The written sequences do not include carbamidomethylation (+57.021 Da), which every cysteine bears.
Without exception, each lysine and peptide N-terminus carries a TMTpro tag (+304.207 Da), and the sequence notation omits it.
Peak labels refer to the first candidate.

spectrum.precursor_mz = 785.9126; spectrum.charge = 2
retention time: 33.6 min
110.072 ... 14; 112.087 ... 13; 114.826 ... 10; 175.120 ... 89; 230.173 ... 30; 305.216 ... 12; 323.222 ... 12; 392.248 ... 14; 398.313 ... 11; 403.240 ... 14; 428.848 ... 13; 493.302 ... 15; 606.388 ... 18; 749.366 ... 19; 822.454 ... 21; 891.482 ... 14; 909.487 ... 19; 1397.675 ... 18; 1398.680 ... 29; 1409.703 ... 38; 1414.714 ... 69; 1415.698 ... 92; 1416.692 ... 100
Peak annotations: 112.09 [imm(R-17)]; 175.12 [y1]; 305.22 [intact tag]; 392.25 [b1]; 403.24 [y3]; 493.30 [b2]; 606.39 [b3]; 749.37 [y6]; 822.45 [b5]; 891.48 [b6-18]; 909.49 [b6]
Candidates, best first:
* STLSESMQLDR, 99%
Modifications: only the fixed ones
Calculated mass: 1569.7993 Da
Precursor mass error: +7.2 ppm
Matched intensity: 36%
Backbone bonds with an ion: 7 of 10
Protein match: Neuron navigator 3 (Nav3, Q80TN7)
Protein positions: 1411-1421
Taxon: Mus musculus
Precursor neutral mass: 1569.811 Da

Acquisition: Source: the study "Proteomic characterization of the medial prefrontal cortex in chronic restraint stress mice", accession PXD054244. Biological source: Mus musculus. Sample conditions: material: medial prefrontal cortex. Peptides were generated by digestion with trypsin. The mass spectrometer used for acquisition was Orbitrap Fusion Lumos.